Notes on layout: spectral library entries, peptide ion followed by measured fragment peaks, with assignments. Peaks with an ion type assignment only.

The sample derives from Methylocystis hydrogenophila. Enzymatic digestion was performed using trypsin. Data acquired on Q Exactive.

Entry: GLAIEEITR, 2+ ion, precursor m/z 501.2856
```text
86.097   100% = immonium L/I
143.118   76% = a2
157.134   32% = internal LA-CO
171.113   68% = b2
175.119   13% = y1
185.129   14% = internal LA
187.144   10% = internal IT-CO
197.128   9% = internal IT-H2O
215.139   5% = internal IT
242.150   50% = b3
243.132   4% = internal IE
276.167   7% = y2
380.713   4% = y6(2+)
389.251   7% = y3
492.281   10% = p-H2O(2+)
518.294   24% = y4
629.325   6% = y5-H2O
647.336   81% = y5
760.420   39% = y6
831.457   53% = y7
```
Confidence in the match: 99%